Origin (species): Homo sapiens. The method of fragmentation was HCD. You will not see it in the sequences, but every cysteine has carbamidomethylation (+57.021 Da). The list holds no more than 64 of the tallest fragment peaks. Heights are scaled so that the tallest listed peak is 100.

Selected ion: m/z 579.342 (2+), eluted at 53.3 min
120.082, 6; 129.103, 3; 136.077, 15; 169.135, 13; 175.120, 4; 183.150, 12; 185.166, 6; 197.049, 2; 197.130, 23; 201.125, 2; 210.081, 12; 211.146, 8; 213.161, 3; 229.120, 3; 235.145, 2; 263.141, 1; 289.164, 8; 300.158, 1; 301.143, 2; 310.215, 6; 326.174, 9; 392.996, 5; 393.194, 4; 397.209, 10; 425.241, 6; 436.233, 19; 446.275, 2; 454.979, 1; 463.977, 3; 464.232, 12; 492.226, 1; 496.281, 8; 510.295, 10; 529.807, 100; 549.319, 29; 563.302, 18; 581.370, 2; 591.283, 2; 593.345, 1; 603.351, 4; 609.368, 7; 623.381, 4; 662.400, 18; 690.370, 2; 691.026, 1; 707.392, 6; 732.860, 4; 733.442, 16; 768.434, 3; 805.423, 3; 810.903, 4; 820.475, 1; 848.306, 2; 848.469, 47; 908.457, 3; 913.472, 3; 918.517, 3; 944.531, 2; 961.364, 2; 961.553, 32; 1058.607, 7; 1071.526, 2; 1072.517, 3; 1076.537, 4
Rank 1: VPIDAIIFGGR, probability 99%
Mods: none
Molecular formula: C54H88N14O14
Calculated monoisotopic mass: 1156.6604 Da
Share of listed intensity explained: 74%
Species: Homo sapiens
Order not shown by the fragments: none
Interpreted peaks: 120.082 (imm(F)), 169.135 (a2), 175.120 (y1), 183.150 (PI-CO internal), 197.130 (b2), 201.125 (ID-CO internal), 211.146 (PI internal), 229.120 (ID internal), 289.164 (y3), 300.158 (IDA internal), 310.215 (b3), 326.174 (PID internal), 397.209 (PIDA internal), 425.241 (b4), 436.233 (y4), 496.281 (b5), 510.295 (PIDAI internal), 529.807 (y10 2+), 549.319 (y5), 581.370 (a6), 609.368 (b6), 623.381 (PIDAII internal), 662.400 (y6), 733.442 (y7), 848.469 (y8), 944.531 (y9-NH3), 961.553 (y9), 1058.607 (y10)